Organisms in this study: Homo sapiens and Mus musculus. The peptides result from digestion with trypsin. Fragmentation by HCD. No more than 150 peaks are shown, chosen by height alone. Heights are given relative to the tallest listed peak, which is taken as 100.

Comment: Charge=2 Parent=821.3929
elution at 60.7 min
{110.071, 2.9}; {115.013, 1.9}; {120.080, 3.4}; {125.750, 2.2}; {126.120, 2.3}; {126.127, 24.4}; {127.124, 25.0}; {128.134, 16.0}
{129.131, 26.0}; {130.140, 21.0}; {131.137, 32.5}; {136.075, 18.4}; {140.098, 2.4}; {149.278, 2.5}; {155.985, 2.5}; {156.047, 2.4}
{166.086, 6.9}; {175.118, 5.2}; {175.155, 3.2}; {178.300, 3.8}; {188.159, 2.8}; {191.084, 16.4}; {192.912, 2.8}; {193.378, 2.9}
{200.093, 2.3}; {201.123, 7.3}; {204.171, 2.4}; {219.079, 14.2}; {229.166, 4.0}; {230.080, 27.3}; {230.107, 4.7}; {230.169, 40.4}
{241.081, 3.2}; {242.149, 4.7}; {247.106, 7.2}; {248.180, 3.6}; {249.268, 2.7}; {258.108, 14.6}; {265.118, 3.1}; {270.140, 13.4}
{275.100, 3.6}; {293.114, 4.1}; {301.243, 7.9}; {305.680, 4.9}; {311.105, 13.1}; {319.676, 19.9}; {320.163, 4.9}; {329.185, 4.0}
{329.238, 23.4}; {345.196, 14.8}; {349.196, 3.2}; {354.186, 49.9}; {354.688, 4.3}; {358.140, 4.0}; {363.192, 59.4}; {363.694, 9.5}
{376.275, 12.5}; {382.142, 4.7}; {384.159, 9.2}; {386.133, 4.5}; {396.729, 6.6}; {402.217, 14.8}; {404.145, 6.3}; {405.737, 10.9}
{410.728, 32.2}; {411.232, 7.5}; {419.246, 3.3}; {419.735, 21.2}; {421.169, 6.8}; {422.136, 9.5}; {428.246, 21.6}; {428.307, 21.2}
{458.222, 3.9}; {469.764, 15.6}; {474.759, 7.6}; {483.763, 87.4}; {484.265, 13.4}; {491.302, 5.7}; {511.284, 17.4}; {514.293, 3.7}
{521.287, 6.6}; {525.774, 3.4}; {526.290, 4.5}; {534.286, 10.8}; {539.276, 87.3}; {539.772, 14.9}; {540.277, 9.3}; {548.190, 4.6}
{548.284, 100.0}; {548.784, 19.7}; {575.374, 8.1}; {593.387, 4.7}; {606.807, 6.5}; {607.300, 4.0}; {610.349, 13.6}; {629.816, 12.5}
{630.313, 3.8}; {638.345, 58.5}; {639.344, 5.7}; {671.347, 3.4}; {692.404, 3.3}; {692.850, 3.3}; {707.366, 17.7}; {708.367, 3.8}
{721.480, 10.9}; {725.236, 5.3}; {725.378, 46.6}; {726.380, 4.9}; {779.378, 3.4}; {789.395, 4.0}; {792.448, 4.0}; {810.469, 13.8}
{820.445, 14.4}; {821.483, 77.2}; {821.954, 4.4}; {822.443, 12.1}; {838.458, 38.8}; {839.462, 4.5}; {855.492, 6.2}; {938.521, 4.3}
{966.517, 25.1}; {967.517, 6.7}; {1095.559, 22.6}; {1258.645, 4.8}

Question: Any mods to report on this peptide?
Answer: Yes, modified as follows: a TMT 6/10/11-plex tag on the N-terminus and oxidation on M10.

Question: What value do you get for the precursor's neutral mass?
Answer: That works out to 1640.771 Da: (m/z − 1.00728) × 2.

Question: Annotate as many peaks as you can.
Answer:
166.086  y1
384.159  y3
345.196  b1
402.217  b2
539.276  b3
638.345  b4
725.378  b5
838.458  b6
419.735  b6++
966.517  b7
483.763  b7++
1095.559  b8
548.284  b8++
629.816  b9++
707.366  b5-H2O
410.728  b6-H2O++
474.759  b7-H2O++
511.284  a3
610.349  a4
810.469  a6
938.521  a7
789.395  prec-CH4SO++
191.084  int. M(ox)A-CO
201.123  int. SL
219.079  int. M(ox)A
242.149  int. LQ
258.108  int. QE
265.118  int. EY-CO
275.100  int. EY-H2O
293.114  int. EY
311.105  int. YM(ox)
382.142  int. YM(ox)A
421.169  int. QEY
458.222  int. SLQE
110.071  imm. H
120.080  imm. F
136.075  imm. Y
230.169  intact tag
126.120  reporter
126.127  reporter
127.124  reporter
128.134  reporter
129.131  reporter
130.140  reporter
131.137  reporter
411.232  b6-H2O++ isotope
484.265  b7++ isotope
540.277  b3 isotope
548.784  b8++ isotope
630.313  b9++ isotope
639.344  b4 isotope
708.367  b5-H2O isotope
726.380  b5 isotope
839.462  b6 isotope
967.517  b7 isotope

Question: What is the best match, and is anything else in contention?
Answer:
1. (tmt)-DGHVSLQEYM(ox)AF: 99%

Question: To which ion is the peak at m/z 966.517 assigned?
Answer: The annotation at m/z 966.517 is b7, which stands for the first 7 residues (DGHVSLQ), charge 1+.

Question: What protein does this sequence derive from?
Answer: Spectrin alpha chain, non-erythrocytic 1 (SPTAN1, Q13813, Homo sapiens), residues 2383 to 2394 (other genes whose proteins hold it: 1).